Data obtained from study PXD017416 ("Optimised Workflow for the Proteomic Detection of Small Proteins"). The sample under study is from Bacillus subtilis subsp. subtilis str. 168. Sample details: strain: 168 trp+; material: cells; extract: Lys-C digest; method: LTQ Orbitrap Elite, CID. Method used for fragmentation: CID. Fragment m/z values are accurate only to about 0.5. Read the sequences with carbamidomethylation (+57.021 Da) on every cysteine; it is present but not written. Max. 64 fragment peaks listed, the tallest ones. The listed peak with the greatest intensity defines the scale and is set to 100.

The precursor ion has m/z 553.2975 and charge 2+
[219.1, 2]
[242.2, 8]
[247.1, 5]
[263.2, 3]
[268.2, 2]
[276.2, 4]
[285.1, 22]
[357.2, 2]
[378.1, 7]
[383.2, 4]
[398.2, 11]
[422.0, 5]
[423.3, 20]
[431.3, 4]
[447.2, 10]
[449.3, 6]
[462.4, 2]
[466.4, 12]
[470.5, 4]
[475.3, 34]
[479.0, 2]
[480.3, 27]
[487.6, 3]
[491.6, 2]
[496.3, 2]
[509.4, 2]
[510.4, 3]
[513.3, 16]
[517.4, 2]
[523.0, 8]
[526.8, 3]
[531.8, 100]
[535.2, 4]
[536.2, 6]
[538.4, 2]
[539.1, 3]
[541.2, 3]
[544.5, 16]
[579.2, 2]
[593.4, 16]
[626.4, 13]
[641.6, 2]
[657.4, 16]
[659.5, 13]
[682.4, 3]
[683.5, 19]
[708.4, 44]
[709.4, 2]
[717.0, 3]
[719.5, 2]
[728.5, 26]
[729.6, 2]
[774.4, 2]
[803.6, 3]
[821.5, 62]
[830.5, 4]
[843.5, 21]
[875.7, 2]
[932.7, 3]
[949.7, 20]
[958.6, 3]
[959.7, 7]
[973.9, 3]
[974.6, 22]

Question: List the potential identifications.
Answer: {"(carb)-LQLDLGFEK": "85%", "something else": "15%"}

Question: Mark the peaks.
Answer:
276.2  y2
423.3  y3
480.3  y4
593.4  y5
708.4  y6
821.5  y7
949.7  y8
475.3  y8++
285.1  b2
398.2  b3
513.3  b4
626.4  b5
683.5  b6
830.5  b7
959.7  b8
803.6  y7-H2O
466.4  y8-H2O++
268.2  b2-NH3
496.3  b4-NH3
544.5  precursor-H2O++
709.4  y6 M+1

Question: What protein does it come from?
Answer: Methionine--tRNA ligase (metG, P37465), residues 590 to 598.